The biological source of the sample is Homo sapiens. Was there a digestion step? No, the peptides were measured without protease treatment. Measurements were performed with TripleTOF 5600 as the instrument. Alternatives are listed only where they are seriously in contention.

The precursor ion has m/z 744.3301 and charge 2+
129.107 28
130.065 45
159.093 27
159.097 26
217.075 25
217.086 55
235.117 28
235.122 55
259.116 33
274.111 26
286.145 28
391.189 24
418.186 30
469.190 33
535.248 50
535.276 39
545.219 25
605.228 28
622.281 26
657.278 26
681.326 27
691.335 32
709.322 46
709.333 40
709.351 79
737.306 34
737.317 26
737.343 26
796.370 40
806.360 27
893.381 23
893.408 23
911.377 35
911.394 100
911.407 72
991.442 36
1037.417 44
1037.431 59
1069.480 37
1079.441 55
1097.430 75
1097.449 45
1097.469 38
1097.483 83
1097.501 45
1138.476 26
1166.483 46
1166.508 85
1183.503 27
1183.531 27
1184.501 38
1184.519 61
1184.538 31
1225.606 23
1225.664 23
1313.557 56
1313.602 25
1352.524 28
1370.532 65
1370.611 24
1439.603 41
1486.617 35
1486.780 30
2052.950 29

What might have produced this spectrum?
SSPHSNVSDWSEGV
Chance of being right: 0.99
Also possible: nothing close

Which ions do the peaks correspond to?
1370.532 [b13] | 1313.557 [b12] | 1079.441 [y10] | 709.322 [b7] | 1166.483 [b11-H2O] | 796.370 [b8] | 1184.501 [b11] | 1097.469 [b10] | 1069.480 [a10] | 911.377 [b9] | 691.335 [b7-H2O] | 286.145 [y3-H2O] | 1352.524 [b13-H2O] | 159.093 [W immonium] | 681.326 [a7] | 657.278 [b12^2] | 391.189 [y4] | 893.381 [b9-H2O]

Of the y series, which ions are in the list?
y4 and y10.

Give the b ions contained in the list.
b7, b8, b9, b10, b11, b12 and b13.

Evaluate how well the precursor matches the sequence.
By calculation the m/z is 744.3235, which means an error of +8.9 ppm.

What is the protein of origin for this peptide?
Neurogenic locus notch homolog protein 1 (NOTCH1, P46531), residues 2523 to 2536.